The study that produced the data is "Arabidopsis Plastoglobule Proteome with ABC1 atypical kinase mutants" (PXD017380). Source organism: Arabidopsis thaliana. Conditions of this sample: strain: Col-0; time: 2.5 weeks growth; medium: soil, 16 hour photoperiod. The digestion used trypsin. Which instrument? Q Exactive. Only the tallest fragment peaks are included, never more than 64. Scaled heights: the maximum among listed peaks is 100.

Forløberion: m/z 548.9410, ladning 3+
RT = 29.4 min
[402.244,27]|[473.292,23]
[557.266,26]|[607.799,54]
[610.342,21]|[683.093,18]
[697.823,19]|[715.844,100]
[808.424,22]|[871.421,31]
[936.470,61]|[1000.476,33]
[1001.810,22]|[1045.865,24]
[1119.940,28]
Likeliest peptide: TLSETLENM[Oxidation]HALNR
Est. probability: 99%
PTMs: oxidation on M9
Chemical formula: C67H113N21O25S
Monoisotopic mass: 1643.7937 Da
Precursor error: +4.5 ppm
Intensity explained: 74%
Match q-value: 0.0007
Precursor neutral mass: 1643.801 Da
Residues the ladder does not order: T1-L2, S3-E4, N8-M9, L12-R14
Marked peaks:
y3: 402.244
y4: 473.292
y5: 610.342
y7: 871.421
y8: 1000.476
y9++: 557.266
y10++: 607.799
y12++: 715.844
y8-CH4SO: 936.470